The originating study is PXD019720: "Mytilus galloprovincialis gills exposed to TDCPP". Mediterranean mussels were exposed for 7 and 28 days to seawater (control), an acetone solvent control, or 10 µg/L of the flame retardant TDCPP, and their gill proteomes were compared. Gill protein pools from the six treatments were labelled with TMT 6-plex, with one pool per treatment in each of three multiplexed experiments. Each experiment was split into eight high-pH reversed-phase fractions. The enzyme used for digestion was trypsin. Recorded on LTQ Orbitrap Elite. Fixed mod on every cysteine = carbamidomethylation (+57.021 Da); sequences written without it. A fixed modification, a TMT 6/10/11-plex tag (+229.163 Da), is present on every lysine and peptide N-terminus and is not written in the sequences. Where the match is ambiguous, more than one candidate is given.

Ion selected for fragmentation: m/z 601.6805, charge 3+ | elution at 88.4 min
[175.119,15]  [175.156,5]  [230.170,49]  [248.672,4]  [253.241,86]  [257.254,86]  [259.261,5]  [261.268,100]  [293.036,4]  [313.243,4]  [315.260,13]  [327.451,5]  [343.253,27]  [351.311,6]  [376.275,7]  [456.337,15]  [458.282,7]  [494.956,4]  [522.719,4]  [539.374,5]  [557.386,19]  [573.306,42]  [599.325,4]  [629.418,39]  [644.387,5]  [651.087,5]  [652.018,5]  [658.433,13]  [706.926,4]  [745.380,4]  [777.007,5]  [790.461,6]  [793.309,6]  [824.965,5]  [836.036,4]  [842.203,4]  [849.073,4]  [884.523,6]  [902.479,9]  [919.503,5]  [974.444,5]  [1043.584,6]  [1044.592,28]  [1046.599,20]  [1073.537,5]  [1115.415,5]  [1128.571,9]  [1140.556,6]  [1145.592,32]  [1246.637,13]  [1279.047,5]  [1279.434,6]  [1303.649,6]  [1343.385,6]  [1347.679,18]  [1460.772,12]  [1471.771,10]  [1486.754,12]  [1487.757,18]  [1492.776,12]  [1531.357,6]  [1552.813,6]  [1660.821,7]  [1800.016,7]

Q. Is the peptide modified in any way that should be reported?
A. No, none.

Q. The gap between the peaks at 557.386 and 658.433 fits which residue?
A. The spacing comes out at 101.047. That corresponds to threonine (T), residue mass 101.048.

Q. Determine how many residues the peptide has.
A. A total of 11 residues.

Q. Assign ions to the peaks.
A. 175.12 -> y1 +R; 790.46 -> y4 +EKE; 919.50 -> y5 +E; 1145.59 -> y7 +PE; 573.31 -> y7²⁺; 1246.64 -> y8 +T; 1347.68 -> y9 +T; 1460.77 -> y10 +L; 343.25 -> b1 +L; 456.34 -> b2 +L; 557.39 -> b3 +T; 658.43 -> b4 +T; 884.52 -> b6 +PE; 644.39 -> y3-NH3; 902.48 -> y5-NH3; 1128.57 -> y7-NH3; 539.37 -> b3-H2O; 315.26 -> a1; 230.17 -> cleaved tag

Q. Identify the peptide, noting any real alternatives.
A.
  LLTTPEEEKER | 99%

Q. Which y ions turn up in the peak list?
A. y1, y4, y5, y7, y8, y9 and y10.

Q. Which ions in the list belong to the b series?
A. b1, b2, b3, b4 and b6.

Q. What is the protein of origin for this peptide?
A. Dynein regulatory complex protein 10 (MGAL_10B024129, A0A8B6FYM7), residues 266 to 276.